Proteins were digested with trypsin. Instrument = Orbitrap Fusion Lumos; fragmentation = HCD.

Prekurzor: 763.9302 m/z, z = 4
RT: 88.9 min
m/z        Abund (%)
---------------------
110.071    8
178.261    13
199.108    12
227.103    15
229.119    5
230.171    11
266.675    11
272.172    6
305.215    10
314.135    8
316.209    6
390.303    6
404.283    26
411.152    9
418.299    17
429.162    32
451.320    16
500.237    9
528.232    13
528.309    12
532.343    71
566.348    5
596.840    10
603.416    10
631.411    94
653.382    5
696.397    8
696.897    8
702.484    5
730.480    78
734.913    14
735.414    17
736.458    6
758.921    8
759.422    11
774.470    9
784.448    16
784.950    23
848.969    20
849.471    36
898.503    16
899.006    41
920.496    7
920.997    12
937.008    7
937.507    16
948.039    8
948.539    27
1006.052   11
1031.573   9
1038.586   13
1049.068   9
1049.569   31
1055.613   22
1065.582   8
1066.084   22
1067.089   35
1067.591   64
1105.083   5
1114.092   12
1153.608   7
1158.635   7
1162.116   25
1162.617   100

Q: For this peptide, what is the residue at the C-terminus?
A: Arginine [R].

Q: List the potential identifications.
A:
* [TMTpro]-VQVVPESDVVEVYLHPGAVVFGRPR (prob. 99%)

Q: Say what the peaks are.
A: 631.411 = b_3, 730.480 = b_4, 532.343 = b_2, 849.471 = y_15^2+ 13C, 429.162 = internal-PESD, 404.283 = b_1, 1162.116 = y_21^2+, 784.950 = y_14^2+ 13C, 1055.613 = y_10, 848.969 = y_15^2+, 735.414 = y_13^2+ 13C, 898.503 = y_16^2+, 784.448 = y_14^2+, 227.103 = internal-PE, 734.913 = y_13^2+, 1038.586 = y_10-17, 528.232 = internal-PESDV, 528.309 = y_10^2+, 199.108 = internal-PE-28, 759.422 = precursor-18^4+, 603.416 = a_3, 596.840 = y_11^2+, 305.215 = cleaved tag, 1049.068 = y_19^2+, 314.135 = internal-PES, 110.071 = imm H, 948.039 = y_17^2+, 1158.635 = b_8, 1153.608 = y_21-17^2+, 272.172 = y_2, 702.484 = a_4, 653.382 = y_12^2+, 229.119 = internal-VE, 1105.083 = y_20-17^2+

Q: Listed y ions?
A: y2, y10, y11, y12, y13, y14, y15, y16, y17, y19 and y21.